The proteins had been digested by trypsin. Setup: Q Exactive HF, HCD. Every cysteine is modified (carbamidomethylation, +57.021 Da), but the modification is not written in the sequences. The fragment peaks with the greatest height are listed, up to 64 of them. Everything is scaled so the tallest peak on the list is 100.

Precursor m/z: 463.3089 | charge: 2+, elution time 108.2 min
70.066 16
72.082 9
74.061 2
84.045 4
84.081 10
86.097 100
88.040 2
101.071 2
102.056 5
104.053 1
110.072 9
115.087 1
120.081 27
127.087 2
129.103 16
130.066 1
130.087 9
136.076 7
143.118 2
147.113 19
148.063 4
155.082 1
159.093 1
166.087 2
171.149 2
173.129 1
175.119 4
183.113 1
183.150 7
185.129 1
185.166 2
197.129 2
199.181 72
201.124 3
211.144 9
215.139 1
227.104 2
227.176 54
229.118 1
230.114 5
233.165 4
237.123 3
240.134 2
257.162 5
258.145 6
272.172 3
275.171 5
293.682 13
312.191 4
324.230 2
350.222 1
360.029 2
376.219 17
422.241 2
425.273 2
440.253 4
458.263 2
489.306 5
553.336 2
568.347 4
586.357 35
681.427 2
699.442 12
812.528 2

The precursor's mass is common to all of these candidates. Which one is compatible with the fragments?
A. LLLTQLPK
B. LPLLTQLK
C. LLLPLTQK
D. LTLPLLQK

Answer C: LLLPLTQK. b and y ion matches: 7 for A, 5 for B, 10 for C and 5 for D.

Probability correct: 0.99
Annotation:
147.113,y_1+
275.171,y_2+
376.219,y_3+
489.306,y_4+
586.357,y_5+
293.682,y_5++
699.442,y_6+
350.222,y_6++
812.528,y_7+
227.176,b_2+
129.103,y_1-H2O+
130.087,y_1-NH3+
257.162,y_2-H2O+
258.145,y_2-NH3+
568.347,y_5-H2O+
681.427,y_6-H2O+
199.181,a_2+
183.150,int. LP-CO
197.129,int. LT-H2O
211.144,int. LP
215.139,int. LT
230.114,int. TQ
312.191,int. PLT
324.230,int. LLP
440.253,int. PLTQ
70.066,immonium P
74.061,immonium T
84.045,immonium Q-NH3
84.081,immonium K-NH3
86.097,immonium L/I
101.071,immonium Q